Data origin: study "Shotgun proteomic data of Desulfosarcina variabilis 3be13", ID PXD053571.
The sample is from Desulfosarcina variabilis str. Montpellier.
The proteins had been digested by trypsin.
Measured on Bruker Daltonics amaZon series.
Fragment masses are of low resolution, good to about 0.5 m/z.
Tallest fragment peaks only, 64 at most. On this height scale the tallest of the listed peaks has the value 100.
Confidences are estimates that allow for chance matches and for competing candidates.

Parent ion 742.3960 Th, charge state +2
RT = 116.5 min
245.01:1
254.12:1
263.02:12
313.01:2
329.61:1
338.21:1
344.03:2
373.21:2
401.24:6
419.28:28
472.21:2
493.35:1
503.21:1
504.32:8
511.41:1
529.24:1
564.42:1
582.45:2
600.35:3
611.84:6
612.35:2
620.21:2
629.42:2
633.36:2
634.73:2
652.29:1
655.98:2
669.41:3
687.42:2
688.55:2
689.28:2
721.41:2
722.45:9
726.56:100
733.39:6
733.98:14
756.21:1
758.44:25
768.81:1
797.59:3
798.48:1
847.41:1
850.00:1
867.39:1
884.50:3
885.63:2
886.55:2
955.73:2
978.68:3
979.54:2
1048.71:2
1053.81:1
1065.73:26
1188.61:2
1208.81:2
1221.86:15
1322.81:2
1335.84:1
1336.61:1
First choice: AQLSEASAPPIRPF
Estimated confidence: 99%
Elemental formula: C67H106N18O20
Theoretical neutral mass: 1482.7831 Da
Precursor error: -3.8 ppm
Protein match: Corrinoid/iron-sulfur protein large subunit (DSCO28_59720, A0A5K7ZZ20)
Position in protein: 51-64
Specificity: one end was not made by the enzyme
Residues whose order the peaks leave open: A1-L3, S4-E5, P10-I11, P13-F14
Fragment matches: y2 (263.02), b3 (313.01), y3-H2O (401.24), y3 (419.28), b6-H2O (582.45), b6 (600.35), y5-NH3 (612.35), y5 (629.42), b7-H2O (669.41), b7 (687.42), y6 (726.56), p-H2O++ (733.39), b8 (758.44), y7 (797.59), y7 M+1 (798.48), y8 (884.50), y8 M+1 (885.63), y9 (955.73), b11 (1065.73), b12 (1221.86)